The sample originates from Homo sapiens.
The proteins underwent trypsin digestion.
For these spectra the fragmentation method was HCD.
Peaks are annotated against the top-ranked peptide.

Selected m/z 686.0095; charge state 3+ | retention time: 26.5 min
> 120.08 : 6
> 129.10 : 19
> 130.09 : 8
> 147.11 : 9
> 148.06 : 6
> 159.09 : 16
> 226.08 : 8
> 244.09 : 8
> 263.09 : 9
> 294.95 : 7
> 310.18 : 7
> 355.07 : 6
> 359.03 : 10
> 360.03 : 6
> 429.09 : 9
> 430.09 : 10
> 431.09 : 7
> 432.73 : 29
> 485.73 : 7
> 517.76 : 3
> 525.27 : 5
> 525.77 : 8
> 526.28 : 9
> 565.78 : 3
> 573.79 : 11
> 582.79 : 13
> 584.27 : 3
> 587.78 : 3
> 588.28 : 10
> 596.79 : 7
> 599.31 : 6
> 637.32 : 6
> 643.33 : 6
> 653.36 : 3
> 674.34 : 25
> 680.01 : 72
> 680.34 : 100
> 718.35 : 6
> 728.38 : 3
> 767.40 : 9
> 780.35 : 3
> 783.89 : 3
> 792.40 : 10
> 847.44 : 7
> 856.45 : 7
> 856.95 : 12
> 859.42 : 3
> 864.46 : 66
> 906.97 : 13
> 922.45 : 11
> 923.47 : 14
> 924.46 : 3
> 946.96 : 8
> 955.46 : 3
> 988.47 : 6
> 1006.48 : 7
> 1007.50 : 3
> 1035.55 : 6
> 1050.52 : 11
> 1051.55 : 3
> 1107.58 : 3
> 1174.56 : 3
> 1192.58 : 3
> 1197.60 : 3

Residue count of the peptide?
16 amino acid residues.

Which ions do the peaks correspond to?
120.08: Imm-F, 129.10: y1-H2O, 130.09: y1-NH3, 147.11: y1, 159.09: Imm-W, 226.08: b2-H2O, 244.09: b2, 310.18: y2, 432.73: y7^2, 525.27: y4, 525.77: y8^2, 526.28: int WPNK, 584.27: b5-H2O, 587.78: b9-H2O^2, 588.28: b9-NH3^2, 596.79: b9^2, 599.31: y9^2, 653.36: y5, 680.01: p-H2O^3, 680.34: p-NH3^3, 718.35: int PNKNTY, 767.40: y6, 783.89: y12-NH3^2, 792.40: y12^2, 847.44: y7-NH3, 856.45: y13^2, 856.95: y13^2 isotope, 859.42: b7, 864.46: y7, 906.97: y14^2, 955.46: b15^2, 988.47: b8-H2O, 1006.48: b8, 1174.56: b9-H2O, 1197.60: y9

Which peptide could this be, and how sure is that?
ENTKEEKFWPNKNTYK - 0.99

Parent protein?
Serpin B4 (SERPINB4, P48594), residues 193 to 208.

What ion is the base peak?
The peak at m/z 680.34 is the ion p-NH3^3, which here means the whole peptide after loss of ammonia.

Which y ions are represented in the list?
y1, y2, y4, y5, y6, y7, y8, y9, y12, y13 and y14.